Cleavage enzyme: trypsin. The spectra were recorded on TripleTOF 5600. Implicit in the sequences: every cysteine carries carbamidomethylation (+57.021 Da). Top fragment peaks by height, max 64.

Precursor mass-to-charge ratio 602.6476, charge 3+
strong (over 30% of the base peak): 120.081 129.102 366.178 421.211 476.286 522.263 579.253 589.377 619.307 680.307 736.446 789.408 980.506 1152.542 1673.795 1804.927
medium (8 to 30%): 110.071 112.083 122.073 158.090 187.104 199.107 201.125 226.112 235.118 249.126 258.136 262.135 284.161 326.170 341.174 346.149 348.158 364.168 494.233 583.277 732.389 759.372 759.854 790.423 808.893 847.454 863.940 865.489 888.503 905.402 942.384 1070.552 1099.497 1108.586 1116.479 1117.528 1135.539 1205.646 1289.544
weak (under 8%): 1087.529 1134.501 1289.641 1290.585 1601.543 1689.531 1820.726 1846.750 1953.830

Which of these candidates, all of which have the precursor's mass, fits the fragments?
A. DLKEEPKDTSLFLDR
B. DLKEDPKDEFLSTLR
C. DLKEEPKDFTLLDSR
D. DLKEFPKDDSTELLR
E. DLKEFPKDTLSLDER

The answer is B.

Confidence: 0.99
Fragment annotation:
immonium F 120.081
y1-NH3 158.090
a2 201.125
b4-NH3^2 235.118
y4 476.286
b5-H2O 583.277
y5 589.377
y6 736.446
y13^2 789.408
y7-H2O 847.454
y7 865.489
y8 980.506
y9 1108.586
y10 1205.646